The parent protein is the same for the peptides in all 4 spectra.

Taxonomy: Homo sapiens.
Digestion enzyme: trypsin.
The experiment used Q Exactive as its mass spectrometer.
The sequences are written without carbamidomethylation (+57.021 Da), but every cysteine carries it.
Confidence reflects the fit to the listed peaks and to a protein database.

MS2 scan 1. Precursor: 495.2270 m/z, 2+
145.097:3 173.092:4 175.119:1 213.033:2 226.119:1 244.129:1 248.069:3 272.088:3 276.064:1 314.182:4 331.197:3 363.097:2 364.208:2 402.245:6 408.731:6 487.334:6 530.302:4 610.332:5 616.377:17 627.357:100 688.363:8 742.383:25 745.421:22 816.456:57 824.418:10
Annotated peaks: y1 = 175.119, PQ internal = 226.119, b2 = 248.069, CD internal = 276.064, y6++ = 314.182, b3 = 363.097, y4 = 402.245, y5 = 530.302, y6-NH3 = 610.332, y6 = 627.357, y7 = 742.383
Likeliest peptide: SCDPQGAVR (confident)

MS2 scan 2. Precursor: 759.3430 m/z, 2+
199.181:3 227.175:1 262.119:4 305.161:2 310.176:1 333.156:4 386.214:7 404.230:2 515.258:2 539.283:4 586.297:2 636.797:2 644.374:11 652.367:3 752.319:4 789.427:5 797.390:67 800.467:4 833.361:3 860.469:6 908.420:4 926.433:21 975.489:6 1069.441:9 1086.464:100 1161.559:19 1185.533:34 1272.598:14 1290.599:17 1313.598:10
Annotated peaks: b3 = 262.119, a4 = 305.161, b4 = 333.156, y4 = 386.214, y5 = 515.258, y6 = 586.297, y8 = 797.390, y9-H2O = 908.420, y9 = 926.433, y10-NH3 = 1069.441, y10 = 1086.464, y11 = 1185.533, y13 = 1313.598
Likeliest peptide: GFGAVCEPNAEGPGR (confident)

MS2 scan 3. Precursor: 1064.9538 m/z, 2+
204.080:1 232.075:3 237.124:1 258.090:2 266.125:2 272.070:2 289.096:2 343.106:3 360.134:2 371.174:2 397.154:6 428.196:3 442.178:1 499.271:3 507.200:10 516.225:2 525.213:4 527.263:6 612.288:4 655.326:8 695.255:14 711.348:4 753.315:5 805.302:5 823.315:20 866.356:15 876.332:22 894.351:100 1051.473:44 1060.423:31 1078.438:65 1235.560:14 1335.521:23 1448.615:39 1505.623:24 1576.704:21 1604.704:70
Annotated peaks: CA-CO internal = 204.080, CA internal = 232.075, y2 = 237.124, PC internal = 258.090, b2 = 266.125, QC internal = 289.096, QCA internal = 360.134, PCL internal = 371.174, y3 = 397.154, PCLG internal = 428.196, PSPC internal = 442.178, y4-H2O = 507.200, y4 = 525.213, PCLGV internal = 527.263, PCLGVQ internal = 655.326, b6 = 695.255, b14++ = 753.315, b7-H2O = 805.302, b7 = 823.315, a8 = 866.356, b8-H2O = 876.332, b8 = 894.351, y9 = 1051.473, b10-H2O = 1060.423, b10 = 1078.438, y11 = 1235.560, b12 = 1335.521, b13 = 1448.615, b14 = 1505.623, a15 = 1576.704, b15 = 1604.704
Likeliest peptide: HQGPCDQAPSPCLGVQCAF (confident)

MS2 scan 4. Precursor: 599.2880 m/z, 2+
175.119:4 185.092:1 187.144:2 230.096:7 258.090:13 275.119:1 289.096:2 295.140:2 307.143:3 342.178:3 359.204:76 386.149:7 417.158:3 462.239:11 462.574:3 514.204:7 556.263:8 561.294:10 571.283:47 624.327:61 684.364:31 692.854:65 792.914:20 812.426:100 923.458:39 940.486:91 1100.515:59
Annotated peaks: y1 = 175.119, PS internal = 185.092, a2 = 230.096, b2 = 258.090, CQ internal = 289.096, y3-NH3 = 342.178, y3 = 359.204, b3 = 386.149, CQGA internal = 417.158, b5 = 514.204, y5 = 571.283, y6 = 684.364, y8 = 812.426, y9-NH3 = 923.458, y9 = 940.486, y10 = 1100.515
Likeliest peptide: PCQGALPDPSR (confident)

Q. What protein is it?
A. Agrin (AGRN, O00468).